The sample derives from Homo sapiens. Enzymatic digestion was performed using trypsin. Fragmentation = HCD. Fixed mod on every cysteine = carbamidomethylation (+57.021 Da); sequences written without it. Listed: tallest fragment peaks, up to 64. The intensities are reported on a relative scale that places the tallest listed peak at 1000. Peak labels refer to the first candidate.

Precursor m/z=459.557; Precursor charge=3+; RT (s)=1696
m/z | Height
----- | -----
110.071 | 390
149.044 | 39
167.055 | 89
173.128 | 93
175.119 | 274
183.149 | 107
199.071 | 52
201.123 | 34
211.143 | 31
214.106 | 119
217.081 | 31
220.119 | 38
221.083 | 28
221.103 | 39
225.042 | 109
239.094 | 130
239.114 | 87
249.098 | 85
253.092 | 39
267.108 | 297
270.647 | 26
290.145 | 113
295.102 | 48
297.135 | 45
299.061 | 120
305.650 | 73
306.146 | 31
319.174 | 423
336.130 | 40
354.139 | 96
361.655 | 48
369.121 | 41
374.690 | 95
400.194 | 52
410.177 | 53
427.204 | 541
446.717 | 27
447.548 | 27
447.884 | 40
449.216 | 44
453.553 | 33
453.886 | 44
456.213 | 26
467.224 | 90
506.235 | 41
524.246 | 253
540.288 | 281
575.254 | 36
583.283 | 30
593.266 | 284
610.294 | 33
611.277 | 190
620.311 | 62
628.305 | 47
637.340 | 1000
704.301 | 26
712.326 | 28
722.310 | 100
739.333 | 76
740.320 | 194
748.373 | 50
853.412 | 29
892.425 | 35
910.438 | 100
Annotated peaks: 175.119 -> y1 +R | 290.145 -> y2 +D | 427.204 -> y3 +H | 214.106 -> y3++ | 540.288 -> y4 +L | 270.647 -> y4++ | 637.340 -> y5 +P | 319.174 -> y5++ | 853.412 -> y7 +SQ[+0.9840] | 910.438 -> y8 +G | 267.108 -> b2 +HE | 354.139 -> b3 +S | 467.224 -> b4 +L | 524.246 -> b5 +G | 611.277 -> b6 +S | 306.146 -> b6++ | 740.320 -> b7 +Q[+0.9840] | 410.177 -> y3-NH3 | 748.373 -> y6-H2O | 374.690 -> y6-H2O++ | 892.425 -> y8-H2O | 446.717 -> y8-H2O++ | 249.098 -> b2-H2O | 336.130 -> b3-H2O | 449.216 -> b4-H2O | 506.235 -> b5-H2O | 593.266 -> b6-H2O | 297.135 -> b6-H2O++ | 722.310 -> b7-H2O | 361.655 -> b7-H2O++ | 239.114 -> a2 | 583.283 -> a6 | 712.326 -> a7 | 453.553 -> precursor-H2O+++ | 173.128 -> internal-SL-CO | 183.149 -> internal-PL-CO | 199.071 -> internal-ES-H2O | 201.123 -> internal-SL | 211.143 -> internal-PL | 217.081 -> internal-ES | 253.092 -> internal-HD | 110.071 -> imm(H) | 453.886 -> precursor-H2O+++ iso1
Peptide call: HESLGSQ[+0.9840]PLHDR - secure
Mods: deamidation on Q7
Share of listed intensity explained: 84%
Cleavages seen: 10 of 11
From protein: Zinc finger protein with KRAB and SCAN domains 4 (ZKSCAN4, Q969J2)
Position in protein: 179-190
Measured neutral mass: 1375.649 Da
Order not shown by the fragments: H1-E2